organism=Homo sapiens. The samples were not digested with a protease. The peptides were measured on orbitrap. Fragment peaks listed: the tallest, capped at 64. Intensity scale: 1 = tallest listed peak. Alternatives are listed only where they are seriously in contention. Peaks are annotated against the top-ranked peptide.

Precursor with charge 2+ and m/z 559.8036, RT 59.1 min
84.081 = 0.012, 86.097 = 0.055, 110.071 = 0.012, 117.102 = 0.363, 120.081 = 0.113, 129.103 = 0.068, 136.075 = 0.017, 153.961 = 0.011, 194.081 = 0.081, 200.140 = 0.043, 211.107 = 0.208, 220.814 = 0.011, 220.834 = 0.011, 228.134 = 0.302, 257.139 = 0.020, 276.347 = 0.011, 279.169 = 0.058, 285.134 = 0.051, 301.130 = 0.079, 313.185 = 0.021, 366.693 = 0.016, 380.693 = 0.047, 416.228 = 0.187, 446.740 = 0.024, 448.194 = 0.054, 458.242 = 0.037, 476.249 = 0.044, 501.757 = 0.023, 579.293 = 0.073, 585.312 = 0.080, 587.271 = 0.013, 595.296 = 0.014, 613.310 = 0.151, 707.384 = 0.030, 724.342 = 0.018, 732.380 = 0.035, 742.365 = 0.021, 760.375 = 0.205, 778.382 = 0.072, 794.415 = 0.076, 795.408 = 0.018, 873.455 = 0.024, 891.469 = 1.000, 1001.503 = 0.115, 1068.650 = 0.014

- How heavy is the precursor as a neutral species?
  In daltons, 1117.593, from (m/z − 1.00728) × 2.

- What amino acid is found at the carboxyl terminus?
  Leucine or isoleucine, symbol L/I.

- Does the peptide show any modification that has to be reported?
  No modifications to list.

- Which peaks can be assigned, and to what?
  84.081 = immonium K-NH3 | 86.097 = immonium L/I | 110.071 = immonium H | 120.081 = immonium F | 136.075 = immonium Y | 200.140 = a2 | 211.107 = b2-NH3 | 228.134 = b2 | 257.139 = internal HF-CO | 279.169 = y2 | 285.134 = internal HF | 301.130 = internal YH | 313.185 = internal PSK | 416.228 = y3 | 448.194 = internal YHF | 476.249 = internal PSKY | 501.757 = y8-NH3++ | 579.293 = y4 | 613.310 = internal PSKYH | 707.384 = y5 | 760.375 = internal PSKYHF | 794.415 = y6 | 873.455 = y7-H2O | 891.469 = y7

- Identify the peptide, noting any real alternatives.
  VQPSKYHFL
Reliability: 99%

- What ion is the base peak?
  m/z 891.469: y7, the last 7 residues (PSKYHFL), charge 1+.

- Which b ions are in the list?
  b2.

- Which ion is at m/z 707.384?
  The identity of the m/z 707.384 peak is y5: the last 5 residues (KYHFL), charge 1+.

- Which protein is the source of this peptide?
  Melanoma-associated antigen F1 (MAGEF1, Q9HAY2), residues 198 to 206.